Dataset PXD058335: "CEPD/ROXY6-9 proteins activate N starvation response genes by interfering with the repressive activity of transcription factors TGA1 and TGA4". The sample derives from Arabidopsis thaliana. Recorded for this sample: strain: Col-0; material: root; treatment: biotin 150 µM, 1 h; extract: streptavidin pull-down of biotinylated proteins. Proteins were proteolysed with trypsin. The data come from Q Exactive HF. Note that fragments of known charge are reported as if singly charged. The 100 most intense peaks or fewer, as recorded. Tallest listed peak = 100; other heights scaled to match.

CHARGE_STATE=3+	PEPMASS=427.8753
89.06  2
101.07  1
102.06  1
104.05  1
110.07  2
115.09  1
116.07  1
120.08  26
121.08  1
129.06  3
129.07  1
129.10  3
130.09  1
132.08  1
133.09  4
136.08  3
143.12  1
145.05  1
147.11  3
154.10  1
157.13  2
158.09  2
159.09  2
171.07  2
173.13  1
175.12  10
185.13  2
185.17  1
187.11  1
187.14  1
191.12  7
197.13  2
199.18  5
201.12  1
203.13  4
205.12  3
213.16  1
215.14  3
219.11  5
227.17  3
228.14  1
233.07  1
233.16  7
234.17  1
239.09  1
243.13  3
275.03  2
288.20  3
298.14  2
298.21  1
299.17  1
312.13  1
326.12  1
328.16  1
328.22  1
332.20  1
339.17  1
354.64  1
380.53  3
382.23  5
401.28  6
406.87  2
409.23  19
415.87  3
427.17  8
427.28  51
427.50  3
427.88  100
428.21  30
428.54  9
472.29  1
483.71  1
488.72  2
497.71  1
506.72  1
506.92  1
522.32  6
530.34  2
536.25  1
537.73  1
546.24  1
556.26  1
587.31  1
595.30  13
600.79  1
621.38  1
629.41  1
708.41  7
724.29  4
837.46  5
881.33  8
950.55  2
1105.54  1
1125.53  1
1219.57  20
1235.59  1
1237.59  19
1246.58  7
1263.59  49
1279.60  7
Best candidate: TEFNMEEILR (fairly confident)
PTMs: none | Chemical formula: C55H88N14O19S | Monoisotopic mass: 1280.6071 Da | Backbone bonds with an ion: 4 of 9 | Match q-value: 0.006 | Order taken from the database: T1-E6
Identified fragments: 102.06 -> immonium E, 104.05 -> immonium M, 120.08 -> immonium F, 121.08 -> immonium F M+1, 158.09 -> y1-NH3, 175.12 -> y1, 288.20 -> y2, 401.28 -> y3, 427.88 -> parent(3+), 530.34 -> y4, 881.33 -> b7